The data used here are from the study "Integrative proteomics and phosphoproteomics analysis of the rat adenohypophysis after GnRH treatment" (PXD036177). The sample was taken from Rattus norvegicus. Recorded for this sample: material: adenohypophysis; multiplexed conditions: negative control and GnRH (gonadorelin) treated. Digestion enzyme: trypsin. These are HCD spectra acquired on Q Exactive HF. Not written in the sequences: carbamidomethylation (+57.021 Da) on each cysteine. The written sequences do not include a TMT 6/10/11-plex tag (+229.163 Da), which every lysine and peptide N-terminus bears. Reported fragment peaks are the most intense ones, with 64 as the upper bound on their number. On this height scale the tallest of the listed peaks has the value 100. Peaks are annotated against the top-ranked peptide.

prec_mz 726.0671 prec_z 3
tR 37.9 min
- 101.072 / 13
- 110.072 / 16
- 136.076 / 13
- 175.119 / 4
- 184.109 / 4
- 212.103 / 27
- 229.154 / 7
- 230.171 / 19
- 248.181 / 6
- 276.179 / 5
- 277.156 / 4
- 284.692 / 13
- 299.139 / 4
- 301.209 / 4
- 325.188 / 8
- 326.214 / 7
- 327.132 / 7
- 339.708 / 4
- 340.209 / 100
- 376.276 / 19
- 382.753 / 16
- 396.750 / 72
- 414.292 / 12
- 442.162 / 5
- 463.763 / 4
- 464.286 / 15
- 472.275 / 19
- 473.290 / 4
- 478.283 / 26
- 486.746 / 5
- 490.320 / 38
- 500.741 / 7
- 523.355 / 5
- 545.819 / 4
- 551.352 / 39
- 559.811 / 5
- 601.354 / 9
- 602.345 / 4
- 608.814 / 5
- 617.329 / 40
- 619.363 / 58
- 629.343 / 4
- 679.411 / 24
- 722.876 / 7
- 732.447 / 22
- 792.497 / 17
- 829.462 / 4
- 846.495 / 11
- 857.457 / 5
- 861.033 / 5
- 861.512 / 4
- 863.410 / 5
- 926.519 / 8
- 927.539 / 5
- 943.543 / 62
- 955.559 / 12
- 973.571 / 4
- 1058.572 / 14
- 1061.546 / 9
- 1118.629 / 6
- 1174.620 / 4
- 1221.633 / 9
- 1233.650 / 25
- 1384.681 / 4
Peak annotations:
376.276  y1 +K
490.320  y2 +N
619.363  y3 +E
732.447  y4 +I
846.495  y5 +N
943.543  y6 +P
472.275  y6 2+
1058.572  y7 +D
1221.633  y8 +Y
301.209  b1 +A
414.292  b2 +L
551.352  b3 +H
276.179  b3 2+
679.411  b4 +Q
340.209  b4 2+
792.497  b5 +L
396.750  b5 2+
955.559  b6 +Y
478.283  b6 2+
1118.629  b7 +Y
559.811  b7 2+
1233.650  b8 +D
617.329  b8 2+
722.876  b10 2+ +PN
473.290  y2-NH3
601.354  y3-H2O
829.462  y5-NH3
926.519  y6-NH3
463.763  y6-NH3 2+
608.814  b8-NH3 2+
523.355  a3
184.109  internal-PN-CO
212.103  internal-PN
277.156  internal-LY
325.188  internal-PNI
327.132  internal-DPN
442.162  internal-YYD
101.072  Q immonium
110.072  H immonium
136.076  Y immonium
230.171  intact tag
Likeliest peptide: ALHQLYYDPNIENK (99%)
Modified residues: only the fixed ones | Molecular formula: C94[13C]8H156N22[15N]2O28 | Calculated monoisotopic mass: 2175.1730 Da | Backbone bonds with an ion: 13 of 13 | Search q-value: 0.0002 | Residues whose order the peaks leave open: none